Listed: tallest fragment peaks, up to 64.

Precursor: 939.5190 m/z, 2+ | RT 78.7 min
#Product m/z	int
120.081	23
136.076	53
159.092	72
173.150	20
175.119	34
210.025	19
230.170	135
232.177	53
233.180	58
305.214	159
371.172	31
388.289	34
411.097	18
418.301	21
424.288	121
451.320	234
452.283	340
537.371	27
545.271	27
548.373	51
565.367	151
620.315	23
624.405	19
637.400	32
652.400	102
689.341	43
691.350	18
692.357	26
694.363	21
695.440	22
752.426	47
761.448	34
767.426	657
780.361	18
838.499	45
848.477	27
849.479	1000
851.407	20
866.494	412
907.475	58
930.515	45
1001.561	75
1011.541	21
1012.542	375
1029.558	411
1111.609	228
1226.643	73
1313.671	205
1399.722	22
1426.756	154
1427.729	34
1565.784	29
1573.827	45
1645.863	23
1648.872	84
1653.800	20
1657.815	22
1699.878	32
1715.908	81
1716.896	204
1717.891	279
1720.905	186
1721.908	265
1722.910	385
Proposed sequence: (+304.21)-FLSDVYPD(-18.01)GFK(+304.21)
Probability: 0.85
Modifications: a TMTpro tag on the N-terminus, dehydration on D8 and a TMTpro tag on K11
Chemical formula: C78[13C]14H134N14[15N]4O23
Mass error: +0.8 ppm
Bonds covered: 8 of 10
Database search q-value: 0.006
Protein: Propionyl-CoA carboxylase alpha chain, mitochondrial (Pcca, Q91ZA3)
Position in protein: 499-509
Order taken from the database: D8-F10
Fragment assignments: 120.081 imm(F), 136.076 imm(Y), 305.214 whole tag, 424.288 a1, 451.320 y1, 452.283 b1, 537.371 a2, 565.367 b2, 624.405 a3, 637.400 y3-H2O, 652.400 b3, 752.426 y4, 767.426 b4, 838.499 a5, 848.477 b5-H2O, 849.479 y5, 866.494 b5, 930.515 precursor-H2O(2+), 1001.561 a6, 1011.541 b6-H2O, 1012.542 y6, 1029.558 b6, 1111.609 y7, 1226.643 y8, 1313.671 y9, 1399.722 a10, 1426.756 y10, 1427.729 b10

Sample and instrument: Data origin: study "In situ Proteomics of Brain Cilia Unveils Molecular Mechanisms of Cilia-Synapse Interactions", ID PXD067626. Species of origin: Mus musculus. Protease for the digest: trypsin. Ion dissociation was performed by HCD.